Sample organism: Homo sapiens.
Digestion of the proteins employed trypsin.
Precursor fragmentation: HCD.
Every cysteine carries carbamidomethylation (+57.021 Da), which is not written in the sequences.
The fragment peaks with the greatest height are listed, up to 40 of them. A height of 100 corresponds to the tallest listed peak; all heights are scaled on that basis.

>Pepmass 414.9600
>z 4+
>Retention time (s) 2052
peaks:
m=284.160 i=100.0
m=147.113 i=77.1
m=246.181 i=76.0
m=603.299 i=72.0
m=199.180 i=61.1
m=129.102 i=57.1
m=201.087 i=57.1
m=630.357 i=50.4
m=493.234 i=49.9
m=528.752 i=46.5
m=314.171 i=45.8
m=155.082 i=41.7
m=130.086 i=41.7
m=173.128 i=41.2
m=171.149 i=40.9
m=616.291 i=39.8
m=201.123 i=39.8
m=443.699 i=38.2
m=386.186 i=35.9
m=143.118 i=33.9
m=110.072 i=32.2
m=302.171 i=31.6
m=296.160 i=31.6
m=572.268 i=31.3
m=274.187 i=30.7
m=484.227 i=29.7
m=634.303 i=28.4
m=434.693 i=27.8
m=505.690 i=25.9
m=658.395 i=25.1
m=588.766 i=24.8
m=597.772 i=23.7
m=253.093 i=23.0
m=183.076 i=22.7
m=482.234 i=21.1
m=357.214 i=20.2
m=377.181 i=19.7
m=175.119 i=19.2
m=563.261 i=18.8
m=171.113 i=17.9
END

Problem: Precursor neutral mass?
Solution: It is 1655.811 Da, since (m/z − 1.00728) × 4 gives that value.

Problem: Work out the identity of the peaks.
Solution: immonium H 110.072 | y1-H2O 129.102 | y1-NH3 130.086 | int AV-CO 143.118 | y1 147.113 | int AV 171.113 | int LS-CO 173.128 | b2-H2O 183.076 | b2 201.087 | int LS 201.123 | y2 246.181 | int DH 253.093 | b3-H2O 296.160 | b3 314.171 | y3-H2O 357.214 | y7-H2O(2+) 377.181 | y7(2+) 386.186 | y8-H2O(2+) 434.693 | y8(2+) 443.699 | y9-H2O(2+) 484.227 | y9(2+) 493.234 | y10(2+) 528.752 | y11-H2O(2+) 563.261 | y11(2+) 572.268 | y6-H2O 616.291 | y6 634.303

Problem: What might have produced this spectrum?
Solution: EALLSSAVDHGSDEVK (0.90)

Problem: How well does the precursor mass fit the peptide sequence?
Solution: The expected m/z is 414.9573, making the error +6.4 ppm.

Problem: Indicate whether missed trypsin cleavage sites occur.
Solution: Missed sites: 0.